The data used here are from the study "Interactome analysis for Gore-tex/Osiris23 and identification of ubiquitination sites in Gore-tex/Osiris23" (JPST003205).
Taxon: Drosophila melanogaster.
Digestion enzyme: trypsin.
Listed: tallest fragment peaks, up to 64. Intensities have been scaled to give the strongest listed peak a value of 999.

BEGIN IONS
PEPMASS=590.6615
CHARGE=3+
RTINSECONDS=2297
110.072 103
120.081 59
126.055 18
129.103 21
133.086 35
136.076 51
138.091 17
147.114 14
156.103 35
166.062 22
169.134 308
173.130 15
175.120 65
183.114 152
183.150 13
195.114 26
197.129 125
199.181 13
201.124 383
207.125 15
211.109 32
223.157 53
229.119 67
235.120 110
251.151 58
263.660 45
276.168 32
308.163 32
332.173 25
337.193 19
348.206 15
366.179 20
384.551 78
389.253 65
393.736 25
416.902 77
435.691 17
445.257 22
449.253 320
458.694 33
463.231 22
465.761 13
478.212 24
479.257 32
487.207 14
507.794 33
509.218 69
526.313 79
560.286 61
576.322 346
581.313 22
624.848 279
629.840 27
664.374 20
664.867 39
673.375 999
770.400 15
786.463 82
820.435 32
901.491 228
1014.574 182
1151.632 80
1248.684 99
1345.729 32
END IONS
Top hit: EVPVPPHIDIFHLTR
How sure: near certain
Molecular formula: C83H128N22O21
Monoisotopic mass: 1768.9624 Da
Explained intensity: 78%
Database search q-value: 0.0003
From protein: ATP-binding cassette sub-family F member 2 (Dmel\CG9281, Q9VXR5)
Protein's organism: Drosophila melanogaster
Measured neutral mass: 1768.963 Da
Peaks accounted for:
y1 175.12
y2 276.17
y3 389.25
y4 526.31
y4^2 263.66
y5 673.38
y5^2 337.19
y6 786.46
y6^2 393.74
y7 901.49
y8 1014.57
y8^2 507.79
y9 1151.63
y9^2 576.32
y10 1248.68
y10^2 624.85
y11 1345.73
b2 229.12
y11-H2O^2 664.37
y11-NH3^2 664.87
b2-H2O 211.11
b3-H2O 308.16
a2 201.12
VP-CO internal 169.13
PP internal 195.11
VP internal 197.13
PH-CO internal 207.13
HI-CO internal 223.16
PH internal 235.12
HI internal 251.15
PPH internal 332.17
PHI internal 348.21
HID internal 366.18
PPHI internal 445.26
PHID internal 463.23
PPHID internal 560.29
Imm-H 110.07
Imm-F 120.08